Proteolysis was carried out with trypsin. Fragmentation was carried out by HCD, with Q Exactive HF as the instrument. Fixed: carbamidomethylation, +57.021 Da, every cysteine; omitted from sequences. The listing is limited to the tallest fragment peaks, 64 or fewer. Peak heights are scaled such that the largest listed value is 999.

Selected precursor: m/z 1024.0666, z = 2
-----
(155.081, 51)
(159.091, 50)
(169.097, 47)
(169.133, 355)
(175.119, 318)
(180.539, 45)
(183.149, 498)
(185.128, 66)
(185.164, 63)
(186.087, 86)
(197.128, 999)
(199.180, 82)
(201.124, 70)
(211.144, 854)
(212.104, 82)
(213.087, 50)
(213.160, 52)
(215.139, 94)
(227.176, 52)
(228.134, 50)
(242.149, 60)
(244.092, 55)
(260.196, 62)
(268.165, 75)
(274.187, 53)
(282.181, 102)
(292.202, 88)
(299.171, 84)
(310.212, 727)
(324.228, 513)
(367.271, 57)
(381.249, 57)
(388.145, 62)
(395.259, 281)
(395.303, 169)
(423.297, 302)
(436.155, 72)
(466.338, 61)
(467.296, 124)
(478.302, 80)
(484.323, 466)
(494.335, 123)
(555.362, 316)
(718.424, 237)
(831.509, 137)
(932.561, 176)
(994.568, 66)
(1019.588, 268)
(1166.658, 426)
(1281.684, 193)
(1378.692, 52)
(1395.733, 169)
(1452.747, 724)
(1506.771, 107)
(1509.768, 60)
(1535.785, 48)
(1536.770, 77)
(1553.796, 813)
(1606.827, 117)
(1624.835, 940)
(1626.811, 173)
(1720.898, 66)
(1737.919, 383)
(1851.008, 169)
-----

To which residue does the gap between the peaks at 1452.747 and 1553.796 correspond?
The two peaks differ by 101.049; this matches threonine (T), residue mass 101.048.

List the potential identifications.
1) VPIIATGNDFSTLYAPLVR (prob. 99%)

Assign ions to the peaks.
175.119 y(1); 274.187 y(2); 484.323 y(4); 555.362 y(5); 718.424 y(6); 831.509 y(7); 932.561 y(8); 1019.588 y(9); 1166.658 y(10); 1281.684 y(11); 1395.733 y(12); 1452.747 y(13); 1553.796 y(14); 1624.835 y(15); 1737.919 y(16); 1851.008 y(17); 197.128 b(2); 310.212 b(3); 423.297 b(4); 494.335 b(5); 467.296 y(4)-17; 1378.692 y(12)-17; 1535.785 y(14)-18; 1536.770 y(14)-17; 1606.827 y(15)-18; 1720.898 y(16)-17; 292.202 b(3)-18; 169.133 a(2); 395.303 a(4); 466.338 a(5); 169.097 AP internal; 183.149 PI-28 internal; 185.128 IA internal; 185.164 LV-28 internal; 199.180 II-28 internal; 211.144 PI internal; 213.160 LV internal; 215.139 TL internal; 227.176 II internal; 282.181 APL internal; 324.228 PII internal; 381.249 APLV internal; 388.145 TGND internal